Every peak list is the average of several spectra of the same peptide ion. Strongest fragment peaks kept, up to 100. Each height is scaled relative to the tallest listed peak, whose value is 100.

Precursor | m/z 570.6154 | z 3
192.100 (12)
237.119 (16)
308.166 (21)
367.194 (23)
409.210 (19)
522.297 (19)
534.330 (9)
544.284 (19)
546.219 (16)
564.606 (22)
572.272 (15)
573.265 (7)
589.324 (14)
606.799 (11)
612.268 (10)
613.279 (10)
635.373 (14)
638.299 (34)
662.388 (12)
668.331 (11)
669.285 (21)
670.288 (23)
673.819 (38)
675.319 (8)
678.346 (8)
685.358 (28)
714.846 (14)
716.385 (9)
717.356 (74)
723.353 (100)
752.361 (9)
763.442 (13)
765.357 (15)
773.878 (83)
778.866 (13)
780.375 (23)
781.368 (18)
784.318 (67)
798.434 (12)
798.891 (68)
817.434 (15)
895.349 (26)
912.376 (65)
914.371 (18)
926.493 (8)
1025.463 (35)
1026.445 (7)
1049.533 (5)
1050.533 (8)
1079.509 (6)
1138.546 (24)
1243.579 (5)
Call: YTVAHLLQN[+0.9840]GNMYGK [probable]; else YTVAHLLQNGN[+0.9840]MYGK [unlikely]
Matched intensity: 61%; Order taken from the database: Y13-K15
Ions assigned (best match): 237.119 -> a(2) | 308.166 -> int. VAH | 367.194 -> y(3) | 409.210 -> int. TVAH | 544.284 -> a(5) | 564.606 -> prec-H2O³⁺ | 572.272 -> b(5) | 606.799 -> b(11)²⁺ | 612.268 -> y(5) | 638.299 -> y(11)²⁺ | 669.285 -> y(6) | 673.819 -> y(12)²⁺ | 685.358 -> b(6) | 714.846 -> y(13)-NH3²⁺ | 723.353 -> y(13)²⁺ | 765.357 -> y(14)-NH3²⁺ | 773.878 -> y(14)²⁺ | 784.318 -> y(7) | 798.434 -> b(7) | 895.349 -> y(8)-NH3 | 912.376 -> y(8) | 926.493 -> b(8) | 1025.463 -> y(9) | 1138.546 -> y(10)

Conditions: The biological material was derived from Zea mays. Which fragmentation method? CID.